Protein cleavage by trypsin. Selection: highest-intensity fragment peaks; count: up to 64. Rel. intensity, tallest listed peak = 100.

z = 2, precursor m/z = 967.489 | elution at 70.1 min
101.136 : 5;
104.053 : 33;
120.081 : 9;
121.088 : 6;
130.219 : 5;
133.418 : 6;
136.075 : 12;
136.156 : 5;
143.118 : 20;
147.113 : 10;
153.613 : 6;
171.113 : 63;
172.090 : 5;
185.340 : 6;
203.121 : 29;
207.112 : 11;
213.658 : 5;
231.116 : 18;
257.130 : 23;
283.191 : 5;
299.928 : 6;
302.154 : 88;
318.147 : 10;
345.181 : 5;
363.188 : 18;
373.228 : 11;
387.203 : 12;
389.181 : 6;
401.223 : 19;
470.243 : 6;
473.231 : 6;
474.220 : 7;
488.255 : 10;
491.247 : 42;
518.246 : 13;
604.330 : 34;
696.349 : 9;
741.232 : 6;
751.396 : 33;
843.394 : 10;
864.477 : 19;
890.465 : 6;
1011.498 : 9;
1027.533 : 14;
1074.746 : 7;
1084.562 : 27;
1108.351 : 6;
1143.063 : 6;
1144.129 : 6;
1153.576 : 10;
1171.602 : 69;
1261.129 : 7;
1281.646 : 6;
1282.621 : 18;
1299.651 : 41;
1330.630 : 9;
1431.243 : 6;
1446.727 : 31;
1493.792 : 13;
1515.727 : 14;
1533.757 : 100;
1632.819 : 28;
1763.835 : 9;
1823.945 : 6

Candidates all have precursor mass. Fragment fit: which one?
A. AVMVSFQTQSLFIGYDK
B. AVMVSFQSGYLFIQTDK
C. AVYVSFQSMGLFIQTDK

B, AVMVSFQSGYLFIQTDK.

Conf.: high
Marked peaks: imm M = 104.053 | imm F = 120.081 | imm Y = 136.075 | a2 = 143.118 | y1 = 147.113 | b2 = 171.113 | int VM-28 = 203.121 | int VM = 231.116 | b3 = 302.154 | int MVS = 318.147 | y3-18 = 345.181 | y3 = 363.188 | a4 = 373.228 | b4 = 401.223 | b5-18 = 470.243 | y4-18 = 473.231 | y4-17 = 474.220 | b5 = 488.255 | y4 = 491.247 | y5 = 604.330 | y6 = 751.396 | y7 = 864.477 | y8 = 1027.533 | y9 = 1084.562 | y10-18 = 1153.576 | y10 = 1171.602 | y11-18 = 1281.646 | y11-17 = 1282.621 | y11 = 1299.651 | b12 = 1330.630 | y12 = 1446.727 | y13-18 = 1515.727 | y13 = 1533.757 | y14 = 1632.819 | y15 = 1763.835